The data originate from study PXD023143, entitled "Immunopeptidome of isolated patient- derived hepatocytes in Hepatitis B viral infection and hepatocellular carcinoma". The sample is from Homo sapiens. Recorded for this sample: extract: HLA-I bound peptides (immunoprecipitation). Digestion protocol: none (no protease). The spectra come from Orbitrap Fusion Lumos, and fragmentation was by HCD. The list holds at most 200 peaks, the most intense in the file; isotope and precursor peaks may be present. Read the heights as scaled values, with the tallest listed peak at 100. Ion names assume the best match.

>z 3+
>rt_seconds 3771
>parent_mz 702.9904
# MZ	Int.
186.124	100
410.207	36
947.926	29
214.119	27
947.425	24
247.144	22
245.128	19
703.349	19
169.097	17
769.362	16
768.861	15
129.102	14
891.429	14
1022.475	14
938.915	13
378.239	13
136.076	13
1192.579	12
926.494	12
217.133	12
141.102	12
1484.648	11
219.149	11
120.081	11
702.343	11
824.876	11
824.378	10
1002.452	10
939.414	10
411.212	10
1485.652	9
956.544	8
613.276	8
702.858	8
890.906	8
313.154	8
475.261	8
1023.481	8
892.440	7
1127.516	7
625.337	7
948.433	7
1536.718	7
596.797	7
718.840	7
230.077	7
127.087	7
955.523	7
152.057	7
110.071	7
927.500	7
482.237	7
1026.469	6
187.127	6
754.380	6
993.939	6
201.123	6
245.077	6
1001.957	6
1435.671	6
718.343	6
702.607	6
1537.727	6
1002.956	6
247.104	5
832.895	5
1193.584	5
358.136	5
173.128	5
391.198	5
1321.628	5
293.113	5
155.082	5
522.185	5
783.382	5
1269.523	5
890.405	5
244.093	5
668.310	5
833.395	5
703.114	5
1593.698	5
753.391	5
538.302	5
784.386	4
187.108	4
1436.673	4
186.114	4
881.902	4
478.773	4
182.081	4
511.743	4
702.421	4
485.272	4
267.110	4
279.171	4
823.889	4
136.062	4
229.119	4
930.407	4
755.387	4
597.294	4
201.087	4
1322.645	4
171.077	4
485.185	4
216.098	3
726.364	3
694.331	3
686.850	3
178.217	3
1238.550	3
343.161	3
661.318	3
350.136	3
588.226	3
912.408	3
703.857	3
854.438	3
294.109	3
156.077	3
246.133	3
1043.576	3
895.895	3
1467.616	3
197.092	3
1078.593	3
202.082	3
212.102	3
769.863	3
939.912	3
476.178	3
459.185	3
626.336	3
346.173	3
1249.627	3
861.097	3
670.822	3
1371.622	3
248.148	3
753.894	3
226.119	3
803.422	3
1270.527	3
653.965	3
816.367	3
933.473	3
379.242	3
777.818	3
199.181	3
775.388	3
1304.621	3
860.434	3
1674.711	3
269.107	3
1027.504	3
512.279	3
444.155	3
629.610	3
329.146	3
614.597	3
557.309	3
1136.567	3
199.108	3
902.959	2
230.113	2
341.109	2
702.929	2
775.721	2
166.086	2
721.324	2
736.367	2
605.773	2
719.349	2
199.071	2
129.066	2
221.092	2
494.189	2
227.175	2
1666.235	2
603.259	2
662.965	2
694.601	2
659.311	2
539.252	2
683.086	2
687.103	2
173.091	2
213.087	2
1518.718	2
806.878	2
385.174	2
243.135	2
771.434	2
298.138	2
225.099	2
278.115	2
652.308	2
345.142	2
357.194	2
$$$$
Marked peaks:
y1 +F: 166.086
y2 +F: 313.154
y3 +P: 410.207
y4 +K: 538.302
y5 +S: 625.337
y6 +E: 754.380
y7 +H: 891.429
y8 +M: 1022.475
y8++: 511.743
y10 +GI: 1192.579
y10++: 596.797
y11 +E: 1321.628
y11++: 661.318
y12 +N: 1435.671
y12++: 718.343
y13 +T: 1536.718
y13++: 768.861
y14++ +Q: 832.895
y15++ +D: 890.405
y16++ +N: 947.425
b2 +NV: 214.119
y6-H2O: 736.367
y11-H2O++: 652.308
y13-H2O: 1518.718
y14-H2O++: 823.889
y14-NH3++: 824.378
y15-NH3++: 881.902
y16-NH3++: 938.915
b2-NH3: 197.092
a2: 186.124
internal ND-CO: 202.082
internal QT-H2O: 212.102
internal TN: 216.098
internal PF-CO: 217.133
internal ND: 230.077
internal QT: 230.113
internal DQ: 244.093
internal PF: 245.128
internal HE: 267.110
internal MH: 269.107
internal VND: 329.146
internal DQT: 345.142
internal NDQ: 358.136
internal NDQT: 459.185
internal HESK: 482.237
internal MHES: 485.185
immonium H: 110.071
immonium F: 120.081
a2 iso1: 187.127
internal PF iso1: 246.133
y3 iso1: 411.212
y10++ iso1: 597.294
y5 iso1: 626.336
y12++ iso1: 718.840
y6 iso1: 755.387
y13++ iso1: 769.362
y13++ iso2: 769.863
y14-NH3++ iso1: 824.876
y14++ iso1: 833.395
y15++ iso1: 890.906
y7 iso1: 892.440
y16-NH3++ iso1: 939.414
y16-NH3++ iso2: 939.912
y16++ iso1: 947.926
y16++ iso2: 948.433
y8 iso1: 1023.481
y10 iso1: 1193.584
y12 iso1: 1436.673
y13 iso1: 1537.727
Proposed peptide: NVNDQTNEGIMHESKPFF - almost certain, 99%
Modifications: none | Elemental formula: C91H135N25O31S | Calculated monoisotopic mass: 2105.9477 Da | Explained intensity: 51% | Bond coverage: 15 of 17 | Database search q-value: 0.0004 | Protein match: Carbamoyl-phosphate synthase [ammonia], mitochondrial (CPS1, P31327) | Location: 355-372 | Taxon: Homo sapiens | Measured neutral mass: 2105.949 Da